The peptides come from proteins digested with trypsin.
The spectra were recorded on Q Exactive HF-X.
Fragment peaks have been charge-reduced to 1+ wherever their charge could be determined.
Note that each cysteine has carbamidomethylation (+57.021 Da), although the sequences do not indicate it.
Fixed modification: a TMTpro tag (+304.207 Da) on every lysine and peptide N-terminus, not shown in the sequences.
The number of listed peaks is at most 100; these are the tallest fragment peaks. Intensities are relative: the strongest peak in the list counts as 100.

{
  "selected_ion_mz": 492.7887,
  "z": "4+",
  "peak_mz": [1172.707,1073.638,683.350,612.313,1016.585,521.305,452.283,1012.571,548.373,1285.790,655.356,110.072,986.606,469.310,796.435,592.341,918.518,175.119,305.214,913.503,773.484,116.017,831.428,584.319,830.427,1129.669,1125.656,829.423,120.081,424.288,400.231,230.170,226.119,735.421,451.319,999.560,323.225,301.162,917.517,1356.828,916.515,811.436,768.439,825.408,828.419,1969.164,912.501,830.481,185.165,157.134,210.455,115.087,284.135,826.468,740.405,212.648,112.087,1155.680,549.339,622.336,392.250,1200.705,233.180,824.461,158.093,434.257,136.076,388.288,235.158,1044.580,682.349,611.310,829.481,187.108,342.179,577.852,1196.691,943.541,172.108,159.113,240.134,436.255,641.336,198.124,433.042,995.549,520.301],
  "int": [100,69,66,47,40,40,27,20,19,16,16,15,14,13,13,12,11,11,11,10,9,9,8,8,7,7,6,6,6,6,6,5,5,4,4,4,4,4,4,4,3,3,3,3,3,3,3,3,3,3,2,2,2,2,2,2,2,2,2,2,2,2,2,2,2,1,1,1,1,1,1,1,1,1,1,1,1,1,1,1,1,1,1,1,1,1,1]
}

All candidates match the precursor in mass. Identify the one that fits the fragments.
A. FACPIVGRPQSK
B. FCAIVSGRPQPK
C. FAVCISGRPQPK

B

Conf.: 0.99
Peak labels:
112.087,immonium R-NH3
120.081,immonium F
159.113,int VS-CO
187.108,int VS
198.124,int PQ-CO
226.119,int PQ
301.162,int SGR
305.214,tag ion
400.231,int VSGR
424.288,a1
451.319,y1
452.283,b1
548.373,y2
577.852,y8-H2O²⁺
584.319,a2
612.313,b2
655.356,a3
683.350,b3
768.439,a4
773.484,y4
796.435,b4
986.606,y6
1073.638,y7
1155.680,y8-NH3
1172.707,y8
1285.790,y9
1356.828,y10